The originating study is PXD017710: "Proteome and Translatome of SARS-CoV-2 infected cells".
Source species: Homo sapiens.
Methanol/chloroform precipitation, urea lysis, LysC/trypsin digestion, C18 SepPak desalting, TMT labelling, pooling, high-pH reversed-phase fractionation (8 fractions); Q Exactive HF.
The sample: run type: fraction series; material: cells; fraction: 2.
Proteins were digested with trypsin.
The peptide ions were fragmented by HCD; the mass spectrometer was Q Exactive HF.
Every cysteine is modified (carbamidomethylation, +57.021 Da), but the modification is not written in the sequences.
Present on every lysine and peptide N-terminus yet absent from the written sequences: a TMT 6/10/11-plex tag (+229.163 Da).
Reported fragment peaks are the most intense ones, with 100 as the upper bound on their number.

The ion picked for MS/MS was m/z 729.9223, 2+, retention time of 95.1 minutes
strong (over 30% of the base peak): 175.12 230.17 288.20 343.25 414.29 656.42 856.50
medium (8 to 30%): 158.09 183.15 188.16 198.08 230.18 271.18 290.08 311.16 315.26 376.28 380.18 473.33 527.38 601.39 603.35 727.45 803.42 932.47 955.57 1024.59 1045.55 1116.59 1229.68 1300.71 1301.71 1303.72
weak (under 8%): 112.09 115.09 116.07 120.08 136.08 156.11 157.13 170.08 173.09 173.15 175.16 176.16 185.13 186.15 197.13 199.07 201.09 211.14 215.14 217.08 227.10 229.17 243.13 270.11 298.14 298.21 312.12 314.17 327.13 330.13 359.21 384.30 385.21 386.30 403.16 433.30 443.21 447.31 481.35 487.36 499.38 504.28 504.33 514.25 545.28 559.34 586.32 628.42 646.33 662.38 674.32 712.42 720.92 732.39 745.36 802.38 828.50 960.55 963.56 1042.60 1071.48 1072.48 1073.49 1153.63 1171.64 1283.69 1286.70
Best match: LALEAEVSELR 99%
Modifications: only the fixed ones
Elemental formula: C61[13C]4H112N15[15N]O21
Calculated mass: 1457.8292 Da
Intensity explained: 62%
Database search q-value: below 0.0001
Taxon: Homo sapiens
Precursor neutral mass: 1457.830 Da
Explained peaks: 112.09: R-NH3 immonium | 157.13: internal AL-CO | 158.09: y1-NH3 | 173.09: internal EA-CO | 175.12: y1 | 185.13: internal AL | 199.07: internal SE-H2O | 201.09: internal EA | 215.14: internal LE-CO | 217.08: internal SE | 230.17: whole tag | 243.13: internal LE | 271.18: y2-NH3 | 288.20: y2 | 312.12: internal EAE-H2O | 314.17: internal ALE | 315.26: a1 | 330.13: internal EAE | 343.25: b1 | 385.21: internal ALEA | 386.30: a2 | 414.29: b2 | 443.21: internal LEAE | 499.38: a3 | 504.28: y4 | 527.38: b3 | 586.32: y5-NH3 | 603.35: y5 | 628.42: a4 | 656.42: b4 | 720.92: p-H2O 2+ | 727.45: b5 | 732.39: y6 | 803.42: y7 | 828.50: a6 | 856.50: b6 | 932.47: y8 | 955.57: b7 | 1024.59: b8-H2O | 1042.60: b8 | 1045.55: y9 | 1116.59: y10 | 1153.63: b9-H2O | 1171.64: b9